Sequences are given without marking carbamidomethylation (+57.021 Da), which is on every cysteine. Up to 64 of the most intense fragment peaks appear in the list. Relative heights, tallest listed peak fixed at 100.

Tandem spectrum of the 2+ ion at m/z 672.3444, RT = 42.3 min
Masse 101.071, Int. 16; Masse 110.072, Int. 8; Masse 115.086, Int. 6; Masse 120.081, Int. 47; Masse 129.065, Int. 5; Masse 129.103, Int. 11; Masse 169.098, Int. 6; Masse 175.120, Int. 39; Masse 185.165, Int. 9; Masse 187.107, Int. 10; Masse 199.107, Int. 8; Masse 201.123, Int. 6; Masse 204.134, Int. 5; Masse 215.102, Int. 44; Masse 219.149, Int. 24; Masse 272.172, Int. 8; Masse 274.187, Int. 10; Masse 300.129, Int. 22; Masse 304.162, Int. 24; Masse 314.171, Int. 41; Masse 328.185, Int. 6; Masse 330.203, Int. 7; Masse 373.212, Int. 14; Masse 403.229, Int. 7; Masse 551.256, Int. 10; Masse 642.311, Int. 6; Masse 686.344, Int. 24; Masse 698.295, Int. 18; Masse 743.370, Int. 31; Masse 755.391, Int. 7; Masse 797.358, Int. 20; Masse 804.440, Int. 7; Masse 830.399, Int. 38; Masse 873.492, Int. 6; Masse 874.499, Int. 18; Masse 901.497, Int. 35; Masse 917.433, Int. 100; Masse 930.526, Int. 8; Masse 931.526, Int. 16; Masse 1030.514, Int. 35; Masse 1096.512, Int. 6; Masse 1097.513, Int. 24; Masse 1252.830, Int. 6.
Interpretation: VDVLSSGPADEVR
Posterior probability: 99%
Runners-up: -
PTMs: none; Molecular formula: C56H94N16O22; Calculated monoisotopic mass: 1342.6729 Da; Mass error: +1.0 ppm; Bonds covered: 10 of 12; Residues whose order the peaks leave open: V1-D2, A9-D10
Matched peaks:
| m/z | ion |
|---|---|
| 175.12 | y1 |
| 274.19 | y2 |
| 403.23 | y3 |
| 686.34 | y6 |
| 743.37 | y7 |
| 830.40 | y8 |
| 917.43 | y9 |
| 1030.51 | y10 |
| 215.10 | b2 |
| 314.17 | b3 |
| 755.39 | b8 |
| 187.11 | a2 |
| 169.10 | internal PA |
| 201.12 | internal LS |
| 328.19 | internal DVL |

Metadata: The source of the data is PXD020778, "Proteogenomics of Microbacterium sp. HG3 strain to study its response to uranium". organism=Microbacterium sp. The sample: strain: HG3. Protease used: trypsin. Analysis was carried out on Q Exactive HF.